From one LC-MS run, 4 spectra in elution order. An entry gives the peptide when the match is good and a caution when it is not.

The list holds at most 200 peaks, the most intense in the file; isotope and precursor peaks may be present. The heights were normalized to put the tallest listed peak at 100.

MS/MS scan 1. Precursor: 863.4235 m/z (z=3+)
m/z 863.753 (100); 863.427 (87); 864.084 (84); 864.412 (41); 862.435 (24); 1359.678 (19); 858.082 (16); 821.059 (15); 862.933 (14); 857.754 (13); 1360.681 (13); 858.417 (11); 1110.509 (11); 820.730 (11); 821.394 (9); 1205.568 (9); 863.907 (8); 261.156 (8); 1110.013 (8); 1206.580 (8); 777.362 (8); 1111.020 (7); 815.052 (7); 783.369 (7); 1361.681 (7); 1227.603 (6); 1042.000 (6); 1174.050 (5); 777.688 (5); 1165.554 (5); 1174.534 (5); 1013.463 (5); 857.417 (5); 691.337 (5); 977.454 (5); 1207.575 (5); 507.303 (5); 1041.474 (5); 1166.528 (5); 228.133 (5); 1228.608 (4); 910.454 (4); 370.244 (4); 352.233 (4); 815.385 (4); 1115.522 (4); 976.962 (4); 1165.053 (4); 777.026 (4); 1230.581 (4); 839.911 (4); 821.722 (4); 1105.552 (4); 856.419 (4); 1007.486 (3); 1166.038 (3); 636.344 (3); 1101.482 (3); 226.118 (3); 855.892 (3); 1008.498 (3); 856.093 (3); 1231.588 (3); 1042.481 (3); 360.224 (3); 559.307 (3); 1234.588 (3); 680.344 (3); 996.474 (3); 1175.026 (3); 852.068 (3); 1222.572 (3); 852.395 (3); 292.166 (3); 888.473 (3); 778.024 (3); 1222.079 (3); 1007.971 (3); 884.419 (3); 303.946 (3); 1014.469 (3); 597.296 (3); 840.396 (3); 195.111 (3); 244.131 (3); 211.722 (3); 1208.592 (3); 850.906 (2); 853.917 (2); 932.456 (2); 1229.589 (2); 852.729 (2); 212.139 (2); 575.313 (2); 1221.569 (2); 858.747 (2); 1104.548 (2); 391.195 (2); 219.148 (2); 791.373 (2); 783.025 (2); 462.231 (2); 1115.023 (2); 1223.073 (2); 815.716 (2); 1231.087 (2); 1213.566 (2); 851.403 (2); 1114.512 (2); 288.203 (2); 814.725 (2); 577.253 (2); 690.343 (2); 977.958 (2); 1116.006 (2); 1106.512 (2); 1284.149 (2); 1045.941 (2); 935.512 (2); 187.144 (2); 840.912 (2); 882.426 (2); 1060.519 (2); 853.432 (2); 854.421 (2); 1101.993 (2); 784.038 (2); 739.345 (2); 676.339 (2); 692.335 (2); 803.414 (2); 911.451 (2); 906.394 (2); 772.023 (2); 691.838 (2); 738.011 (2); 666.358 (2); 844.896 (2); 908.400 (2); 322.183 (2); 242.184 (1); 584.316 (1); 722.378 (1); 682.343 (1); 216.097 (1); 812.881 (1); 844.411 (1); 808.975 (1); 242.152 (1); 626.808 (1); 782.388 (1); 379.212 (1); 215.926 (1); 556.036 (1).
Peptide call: KIQHELEEAEERADIAESQVNK with a sodium ion in place of a proton (+21.982 Da); the site is not settled 0.45 / KLQHELEEAEERADIAESQVNK and a sodium ion in place of a proton (+21.982 Da), position not fixed by the fragments 0.45
Observed mass: 2587.249 Da
Peak annotations (first sequence): 242.184 [b(2)]; 244.131 [y(2)-NH3]; 261.156 [y(2)]; 352.233 [b(3)-H2O]; 360.224 [y(3)]; 370.244 [b(3)]; 507.303 [b(4)]; 575.313 [y(5)]; 636.344 [b(5)]; 680.344 [y(12)++]; 783.025 [y(20)+++]; 791.373 [y(14)++]; 850.906 [b(14)++]; 851.403 [b(14)++ isotope]; 855.892 [y(15)++]; 857.417 [precursor-H2O+++]; 857.754 [precursor-NH3+++]; 858.082 [precursor-NH3+++ isotope]; 858.417 [precursor-NH3+++ 2nd isotope]; 858.747 [precursor-NH3+++ 3rd isotope]; 863.427 [precursor+++]; 888.473 [y(8)]; 976.962 [y(17)++]; 1007.486 [b(17)++]; 1041.474 [y(18)++]; 1042.000 [b(18)-H2O++]; 1060.519 [b(9)-H2O]; 1101.482 [y(19)-NH3++]; 1101.993 [y(19)-NH3++ isotope]; 1106.512 [b(19)-NH3++]; 1110.013 [y(19)++]; 1110.509 [y(19)++ isotope]; 1111.020 [y(19)++ 2nd isotope]; 1165.053 [y(20)-H2O++]; 1165.554 [y(20)-H2O++ isotope]; 1174.050 [y(20)++]; 1221.569 [b(21)++]; 1222.079 [b(21)++ isotope]; 1222.572 [b(21)++ 2nd isotope]; 1223.073 [b(21)++ 3rd isotope]; 1229.589 [b(10)]; 1230.581 [y(21)++]; 1231.087 [y(21)++ isotope]; 1231.588 [y(21)++ 2nd isotope]; 1359.678 [y(12)]; 1360.681 [y(12) isotope]; 1361.681 [y(12) 2nd isotope]

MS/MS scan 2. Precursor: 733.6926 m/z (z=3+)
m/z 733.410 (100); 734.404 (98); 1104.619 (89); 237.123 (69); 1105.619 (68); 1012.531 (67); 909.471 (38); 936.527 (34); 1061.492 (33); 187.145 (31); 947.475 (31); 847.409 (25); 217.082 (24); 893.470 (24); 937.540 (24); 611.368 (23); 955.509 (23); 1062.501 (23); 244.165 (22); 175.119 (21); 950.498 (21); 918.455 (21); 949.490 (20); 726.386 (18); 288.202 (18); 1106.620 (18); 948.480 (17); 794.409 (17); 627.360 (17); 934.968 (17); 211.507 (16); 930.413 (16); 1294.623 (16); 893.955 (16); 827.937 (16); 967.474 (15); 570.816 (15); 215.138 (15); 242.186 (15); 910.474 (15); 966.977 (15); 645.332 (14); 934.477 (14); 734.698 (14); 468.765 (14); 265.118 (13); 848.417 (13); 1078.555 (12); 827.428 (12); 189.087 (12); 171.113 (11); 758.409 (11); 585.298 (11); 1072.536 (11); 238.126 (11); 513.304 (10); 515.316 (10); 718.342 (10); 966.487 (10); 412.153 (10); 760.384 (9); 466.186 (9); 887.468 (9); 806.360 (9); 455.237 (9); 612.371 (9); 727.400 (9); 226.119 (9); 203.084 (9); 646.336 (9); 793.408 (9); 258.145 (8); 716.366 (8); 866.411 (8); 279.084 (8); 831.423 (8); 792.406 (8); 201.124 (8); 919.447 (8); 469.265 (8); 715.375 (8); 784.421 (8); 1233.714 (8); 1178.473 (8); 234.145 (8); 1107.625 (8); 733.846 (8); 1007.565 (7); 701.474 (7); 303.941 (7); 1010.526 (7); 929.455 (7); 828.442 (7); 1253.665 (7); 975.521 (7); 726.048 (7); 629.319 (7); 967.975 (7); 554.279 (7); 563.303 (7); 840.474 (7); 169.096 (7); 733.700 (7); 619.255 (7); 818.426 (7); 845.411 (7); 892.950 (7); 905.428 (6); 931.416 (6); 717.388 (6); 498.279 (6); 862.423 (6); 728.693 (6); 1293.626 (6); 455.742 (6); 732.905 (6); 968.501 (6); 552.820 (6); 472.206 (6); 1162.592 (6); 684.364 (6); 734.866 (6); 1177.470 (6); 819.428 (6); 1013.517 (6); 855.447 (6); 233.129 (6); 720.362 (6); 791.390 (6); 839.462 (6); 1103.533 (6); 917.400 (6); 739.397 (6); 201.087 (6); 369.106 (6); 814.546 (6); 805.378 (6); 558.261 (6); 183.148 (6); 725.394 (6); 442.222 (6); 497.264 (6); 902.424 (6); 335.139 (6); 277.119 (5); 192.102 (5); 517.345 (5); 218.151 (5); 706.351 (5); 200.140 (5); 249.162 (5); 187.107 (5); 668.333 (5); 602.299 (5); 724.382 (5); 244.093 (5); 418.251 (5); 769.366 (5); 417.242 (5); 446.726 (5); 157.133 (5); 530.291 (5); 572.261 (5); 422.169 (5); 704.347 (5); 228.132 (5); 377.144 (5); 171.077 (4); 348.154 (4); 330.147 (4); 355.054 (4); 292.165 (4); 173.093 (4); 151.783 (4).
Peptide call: TYM[+15.9949]MSNGYKPAPLDLSHVR selected as M+3 0.55 / TYM[+15.9949]MSN[+0.9840]GYKPAPLDLSHVR selected as M+2 0.40
Source protein: Ryanodine receptor 1 (Ryr1, E9PZQ0) | Observed mass: 2198.056 Da (M+3 peak)
Peak annotations (first sequence): 175.119 [y(1)]; 237.123 [a(2)]; 238.126 [a(2) isotope]; 265.118 [b(2)]; 348.154 [b(3)-CH4SO]; 412.153 [b(3)]; 422.169 [internal SNGY]; 468.765 [y(8)++]; 469.265 [y(8)++ isotope]; 498.279 [y(4)]; 552.820 [y(10)++]; 611.368 [y(5)]; 612.371 [y(5) isotope]; 726.386 [y(6)]; 818.426 [y(15)-H2O++]; 827.428 [y(15)++]; 827.937 [y(15)++ isotope]; 828.442 [y(15)++ 2nd isotope]; 839.462 [y(7)]; 892.950 [y(16)++]; 934.477 [y(17)-CH4SO++]; 936.527 [y(8)]; 966.487 [y(17)++]; 1007.565 [y(9)]; 1104.619 [y(10)]; 1105.619 [y(10) isotope]; 1106.620 [y(10) 2nd isotope]; 1107.625 [y(10) 3rd isotope]

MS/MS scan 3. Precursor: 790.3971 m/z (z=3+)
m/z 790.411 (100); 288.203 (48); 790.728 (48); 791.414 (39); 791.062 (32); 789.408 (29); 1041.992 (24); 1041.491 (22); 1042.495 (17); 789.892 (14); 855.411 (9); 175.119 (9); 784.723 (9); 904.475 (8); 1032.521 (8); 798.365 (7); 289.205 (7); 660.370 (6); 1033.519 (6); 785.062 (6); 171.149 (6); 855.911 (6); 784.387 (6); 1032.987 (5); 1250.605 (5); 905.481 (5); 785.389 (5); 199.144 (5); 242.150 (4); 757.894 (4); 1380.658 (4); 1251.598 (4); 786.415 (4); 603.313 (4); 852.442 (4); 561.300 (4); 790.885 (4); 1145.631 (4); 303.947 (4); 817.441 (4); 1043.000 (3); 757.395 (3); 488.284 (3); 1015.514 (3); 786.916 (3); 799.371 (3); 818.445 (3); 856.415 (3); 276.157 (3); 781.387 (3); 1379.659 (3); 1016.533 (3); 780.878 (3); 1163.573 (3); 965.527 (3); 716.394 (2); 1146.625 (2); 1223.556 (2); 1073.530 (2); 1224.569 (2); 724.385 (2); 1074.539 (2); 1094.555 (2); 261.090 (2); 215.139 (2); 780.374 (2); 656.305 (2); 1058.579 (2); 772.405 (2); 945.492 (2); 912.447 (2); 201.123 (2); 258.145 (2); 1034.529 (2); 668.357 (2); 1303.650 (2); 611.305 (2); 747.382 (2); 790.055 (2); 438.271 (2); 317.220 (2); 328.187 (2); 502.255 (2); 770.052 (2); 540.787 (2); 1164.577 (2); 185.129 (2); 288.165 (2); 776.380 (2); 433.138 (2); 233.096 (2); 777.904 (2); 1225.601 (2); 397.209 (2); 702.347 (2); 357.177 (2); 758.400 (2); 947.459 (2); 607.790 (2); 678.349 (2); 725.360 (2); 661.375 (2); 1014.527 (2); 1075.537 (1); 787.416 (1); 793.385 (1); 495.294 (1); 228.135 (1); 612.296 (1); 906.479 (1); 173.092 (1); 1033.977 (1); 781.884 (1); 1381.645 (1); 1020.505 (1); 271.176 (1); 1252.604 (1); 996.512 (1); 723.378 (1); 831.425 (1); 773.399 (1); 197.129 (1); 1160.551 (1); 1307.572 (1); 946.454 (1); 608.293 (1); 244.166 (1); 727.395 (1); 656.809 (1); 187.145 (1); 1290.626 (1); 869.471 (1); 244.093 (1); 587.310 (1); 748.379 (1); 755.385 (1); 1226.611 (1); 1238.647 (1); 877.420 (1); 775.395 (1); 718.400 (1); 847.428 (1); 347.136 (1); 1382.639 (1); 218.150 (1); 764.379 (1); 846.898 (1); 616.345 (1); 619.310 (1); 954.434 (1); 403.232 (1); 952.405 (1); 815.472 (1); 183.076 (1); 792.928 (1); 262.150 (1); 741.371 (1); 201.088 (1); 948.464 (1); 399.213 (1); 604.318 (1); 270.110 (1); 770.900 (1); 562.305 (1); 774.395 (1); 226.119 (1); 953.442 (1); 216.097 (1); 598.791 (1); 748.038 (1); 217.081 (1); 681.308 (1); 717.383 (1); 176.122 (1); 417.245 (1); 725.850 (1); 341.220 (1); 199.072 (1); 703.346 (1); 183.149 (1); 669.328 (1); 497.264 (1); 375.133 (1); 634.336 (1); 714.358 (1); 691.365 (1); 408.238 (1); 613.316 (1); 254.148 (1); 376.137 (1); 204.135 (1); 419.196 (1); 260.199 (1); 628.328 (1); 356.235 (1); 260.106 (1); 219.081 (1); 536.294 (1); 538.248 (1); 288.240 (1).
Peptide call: EAFTVIDQNRDGIIDKEDLR and a sodium ion in place of a proton (+21.982 Da), position not fixed by the fragments 0.40 / none of these 0.60
Observed mass: 2368.169 Da
Peak annotations: 173.092 [a(2)]; 175.119 [y(1)]; 176.122 [y(1) isotope]; 183.076 [b(2)-H2O]; 201.088 [b(2)]; 201.123 [internal TV]; 258.145 [internal KE]; 271.176 [y(2)-NH3]; 288.203 [y(2)]; 289.205 [y(2) isotope]; 399.213 [internal QNR]; 403.232 [y(3)]; 587.310 [y(10)++]; 598.791 [b(10)++]; 656.305 [b(11)++]; 656.809 [b(11)++ isotope]; 660.370 [y(5)]; 661.375 [y(5) isotope]; 747.382 [y(19)+++]; 775.395 [y(6)]; 777.904 [y(13)-NH3++]; 784.387 [precursor-H2O+++]; 784.723 [precursor-H2O+++ isotope]; 785.062 [precursor-H2O+++ 2nd isotope]; 786.415 [y(13)++]; 786.916 [y(13)++ isotope]; 787.416 [y(13)++ 2nd isotope]; 798.365 [b(7)]; 799.371 [b(7) isotope]; 846.898 [b(15)-NH3++]; 855.411 [b(15)++]; 855.911 [b(15)++ isotope]; 856.415 [b(15)++ 2nd isotope]; 1032.987 [b(18)-NH3++]; 1041.491 [b(18)++]; 1041.992 [b(18)++ isotope]; 1042.495 [b(18)++ 2nd isotope]; 1043.000 [b(18)++ 3rd isotope]; 1058.579 [y(9)]

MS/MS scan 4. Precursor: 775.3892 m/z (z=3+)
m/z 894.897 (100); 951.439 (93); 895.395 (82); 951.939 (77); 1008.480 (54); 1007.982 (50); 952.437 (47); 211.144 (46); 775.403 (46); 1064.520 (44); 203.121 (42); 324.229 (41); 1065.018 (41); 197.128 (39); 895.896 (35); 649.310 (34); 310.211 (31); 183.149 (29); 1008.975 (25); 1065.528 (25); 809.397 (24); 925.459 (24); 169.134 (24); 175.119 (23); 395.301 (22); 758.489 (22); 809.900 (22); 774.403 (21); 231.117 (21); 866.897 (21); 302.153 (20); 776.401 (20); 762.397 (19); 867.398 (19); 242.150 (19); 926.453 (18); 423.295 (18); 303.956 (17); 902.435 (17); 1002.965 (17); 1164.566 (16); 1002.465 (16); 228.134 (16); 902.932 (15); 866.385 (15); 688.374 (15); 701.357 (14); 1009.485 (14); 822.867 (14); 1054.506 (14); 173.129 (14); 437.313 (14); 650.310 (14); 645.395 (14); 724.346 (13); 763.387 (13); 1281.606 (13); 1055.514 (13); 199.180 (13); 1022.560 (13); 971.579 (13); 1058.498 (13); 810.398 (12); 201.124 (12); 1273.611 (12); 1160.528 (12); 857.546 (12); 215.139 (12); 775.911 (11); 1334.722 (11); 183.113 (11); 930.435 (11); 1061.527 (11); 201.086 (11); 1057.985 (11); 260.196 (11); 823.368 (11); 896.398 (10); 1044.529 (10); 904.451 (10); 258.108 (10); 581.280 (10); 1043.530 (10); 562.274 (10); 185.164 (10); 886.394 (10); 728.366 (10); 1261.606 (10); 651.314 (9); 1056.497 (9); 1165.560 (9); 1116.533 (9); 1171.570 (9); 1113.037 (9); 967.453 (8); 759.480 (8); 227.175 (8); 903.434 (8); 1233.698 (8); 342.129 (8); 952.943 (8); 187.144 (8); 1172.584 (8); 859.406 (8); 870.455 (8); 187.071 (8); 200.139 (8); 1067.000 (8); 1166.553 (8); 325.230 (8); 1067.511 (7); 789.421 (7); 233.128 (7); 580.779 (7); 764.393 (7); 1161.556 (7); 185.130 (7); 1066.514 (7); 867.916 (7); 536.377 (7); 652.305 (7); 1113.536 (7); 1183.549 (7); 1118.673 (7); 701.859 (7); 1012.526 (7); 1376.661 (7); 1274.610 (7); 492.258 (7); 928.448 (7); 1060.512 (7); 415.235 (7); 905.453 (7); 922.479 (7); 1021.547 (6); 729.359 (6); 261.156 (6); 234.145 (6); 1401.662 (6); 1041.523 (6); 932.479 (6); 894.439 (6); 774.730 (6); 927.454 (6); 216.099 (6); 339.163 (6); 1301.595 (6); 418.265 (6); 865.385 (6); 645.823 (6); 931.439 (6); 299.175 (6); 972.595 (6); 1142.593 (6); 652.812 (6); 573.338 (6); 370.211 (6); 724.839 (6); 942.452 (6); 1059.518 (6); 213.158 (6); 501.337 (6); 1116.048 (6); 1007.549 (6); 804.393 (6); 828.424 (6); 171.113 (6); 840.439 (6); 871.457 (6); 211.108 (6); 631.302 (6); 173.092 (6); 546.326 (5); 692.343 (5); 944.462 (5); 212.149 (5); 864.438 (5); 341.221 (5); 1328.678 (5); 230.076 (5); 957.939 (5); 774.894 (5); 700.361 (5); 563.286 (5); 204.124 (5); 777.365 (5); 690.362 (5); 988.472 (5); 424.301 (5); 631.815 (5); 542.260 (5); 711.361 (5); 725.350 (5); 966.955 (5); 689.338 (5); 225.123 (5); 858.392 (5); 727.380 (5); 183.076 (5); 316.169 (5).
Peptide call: VPLILGSPEDVQEYLSC[+57.0215]VQR plus a sodium ion in place of a proton (+21.982 Da), site not determined 0.90
Source protein: Fructose-1,6-bisphosphatase isozyme 2 (Fbp2, P70695) | Observed mass: 2323.146 Da
Peak annotations: 169.134 [a(2)]; 175.119 [y(1)]; 197.128 [b(2)]; 310.211 [b(3)]; 324.229 [internal PLI]; 325.230 [internal PLI isotope]; 395.301 [a(4)]; 423.295 [b(4)]; 424.301 [b(4) isotope]; 437.313 [internal PLIL]; 536.377 [b(5)]; 562.274 [y(4)]; 631.302 [y(5)-H2O]; 649.310 [y(5)]; 650.310 [y(5) isotope]; 651.314 [y(5) 2nd isotope]; 759.480 [b(8)-H2O]; 762.397 [y(6)]; 822.867 [y(13)++]; 823.368 [y(13)++ isotope]; 866.385 [y(14)++]; 886.394 [y(15)-NH3++]; 894.897 [y(15)++]; 895.395 [y(15)++ isotope]; 895.896 [y(15)++ 2nd isotope]; 896.398 [y(15)++ 3rd isotope]; 925.459 [y(7)]; 951.439 [y(16)++]; 951.939 [y(16)++ isotope]; 952.437 [y(16)++ 2nd isotope]; 952.943 [y(16)++ 3rd isotope]; 1007.982 [y(17)++]; 1008.480 [y(17)++ isotope]; 1008.975 [y(17)++ 2nd isotope]; 1009.485 [y(17)++ 3rd isotope]; 1043.530 [b(10)]; 1044.529 [b(10) isotope]; 1054.506 [y(8)]; 1055.514 [y(8) isotope]; 1064.520 [y(18)++]; 1065.018 [y(18)++ isotope]; 1065.528 [y(18)++ 2nd isotope]; 1113.037 [y(19)++]; 1113.536 [y(19)++ isotope]; 1142.593 [b(11)]; 1164.566 [y(9)-H2O]; 1165.560 [y(9)-H2O isotope]; 1281.606 [y(10)]

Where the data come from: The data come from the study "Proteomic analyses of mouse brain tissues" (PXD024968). Sample from Mus musculus. The study examines brain proteome changes in a creatine transporter (Slc6a8) knockout mouse model of creatine transporter deficiency and the effect of intranasal dodecyl creatine ester treatment. Label-free proteomics was done on cortex, hippocampus, cerebellum, brain stem and muscle from wild-type, vehicle-treated knockout and treated knockout mice (8 per group). This run set holds vehicle-treated knockout and wild-type mice. Peptides were generated by digestion with trypsin. For these measurements the instrument was Q Exactive HF and fragmentation was done by HCD.